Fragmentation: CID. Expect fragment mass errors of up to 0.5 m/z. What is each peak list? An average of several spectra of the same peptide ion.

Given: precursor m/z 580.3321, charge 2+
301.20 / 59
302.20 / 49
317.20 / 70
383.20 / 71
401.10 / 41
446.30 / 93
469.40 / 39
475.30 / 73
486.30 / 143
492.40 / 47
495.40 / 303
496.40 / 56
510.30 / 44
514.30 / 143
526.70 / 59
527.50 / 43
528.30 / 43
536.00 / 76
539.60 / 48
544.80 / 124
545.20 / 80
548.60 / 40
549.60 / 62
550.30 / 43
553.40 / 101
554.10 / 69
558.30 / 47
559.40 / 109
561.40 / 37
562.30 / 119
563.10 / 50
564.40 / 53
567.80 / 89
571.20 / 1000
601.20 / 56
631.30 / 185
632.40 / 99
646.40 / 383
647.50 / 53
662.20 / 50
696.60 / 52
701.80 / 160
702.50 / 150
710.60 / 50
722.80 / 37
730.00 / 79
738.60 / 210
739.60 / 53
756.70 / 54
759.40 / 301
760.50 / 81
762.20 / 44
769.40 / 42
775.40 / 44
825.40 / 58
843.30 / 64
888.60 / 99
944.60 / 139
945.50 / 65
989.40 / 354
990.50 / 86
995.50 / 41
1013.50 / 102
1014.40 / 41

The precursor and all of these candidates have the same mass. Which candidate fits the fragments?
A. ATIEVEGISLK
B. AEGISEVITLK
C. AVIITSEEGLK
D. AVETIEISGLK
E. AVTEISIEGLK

AVTEISIEGLK, choice E. b and y ions matched in the spectrum: 4 for A, 3 for B, 8 for C, 11 for D and 14 for E.

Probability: 99%
Annotated peaks:
* 571.20 = precursor-H2O^2
* 646.40 = y(6)
* 989.40 = y(9)
* 495.40 = y(9)^2
* 759.40 = y(7)
* 486.30 = a(5) or y(9)-H2O^2
* 514.30 = b(5)
* 544.80 = y(10)^2
* 559.40 = y(5)
* 1013.50 = b(10)
* 888.60 = y(8)
* 446.30 = y(4)
* 990.50 = y(9)+i
* 760.50 = y(7)+i
* 383.20 = b(4)-H2O
* 317.20 = y(3)
* 825.40 = b(8)-H2O
* 601.20 = b(6)
* 647.50 = y(6)+i
* 401.10 = b(4)
* 1014.40 = b(10)+i
* 995.50 = b(10)-H2O